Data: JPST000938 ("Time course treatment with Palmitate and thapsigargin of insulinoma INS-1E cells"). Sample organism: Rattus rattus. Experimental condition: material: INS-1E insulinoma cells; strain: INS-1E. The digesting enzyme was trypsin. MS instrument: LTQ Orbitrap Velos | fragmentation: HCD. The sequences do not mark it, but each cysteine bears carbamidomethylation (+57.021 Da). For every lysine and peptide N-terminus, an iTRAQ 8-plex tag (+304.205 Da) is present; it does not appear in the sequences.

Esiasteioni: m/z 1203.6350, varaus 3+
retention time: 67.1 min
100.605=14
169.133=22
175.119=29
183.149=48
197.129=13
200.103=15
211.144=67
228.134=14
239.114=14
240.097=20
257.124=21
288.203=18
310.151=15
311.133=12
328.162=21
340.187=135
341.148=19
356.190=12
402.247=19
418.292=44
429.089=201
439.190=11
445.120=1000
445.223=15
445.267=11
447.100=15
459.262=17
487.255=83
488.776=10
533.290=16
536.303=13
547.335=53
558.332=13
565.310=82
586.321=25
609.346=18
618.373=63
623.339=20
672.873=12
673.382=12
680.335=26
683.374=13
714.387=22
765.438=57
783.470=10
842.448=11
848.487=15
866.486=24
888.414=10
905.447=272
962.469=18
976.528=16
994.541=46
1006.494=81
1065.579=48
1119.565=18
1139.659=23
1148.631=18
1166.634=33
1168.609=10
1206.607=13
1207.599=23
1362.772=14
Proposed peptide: LEAFTQATPVPLEFVQQAQSLTPQDYNLR [very strong]
Mods: only the fixed ones
Chemical formula: C156[13C]7H254N41[15N]O50
Precursor error: +0.1 ppm
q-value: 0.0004
Source protein: Protein PRRC1 (Prrc1, Q3T1I4)
Location: 358-386
Order taken from the database: P9-V10, P11-Q19, P23-Q24
Annotation:
175.119,y1
288.203,y2
328.162,internal QQA
340.187,internal PLE
341.148,internal PQD
356.190,internal VQQ
402.247,y3
418.292,b1
487.255,internal PLEF
536.303,internal PVPLE
547.335,b2
565.310,y4
586.321,internal PLEFV
618.373,b3
680.335,y5
683.374,internal PVPLEF
714.387,internal PLEFVQ
765.438,b4
848.487,b5-H2O
866.486,b5
888.414,y7-NH3
905.447,y7
976.528,b6-H2O
994.541,b6
1006.494,y8
1065.579,b7
1119.565,y9
1148.631,b8-H2O
1166.634,b8
1206.607,y10
1362.772,b10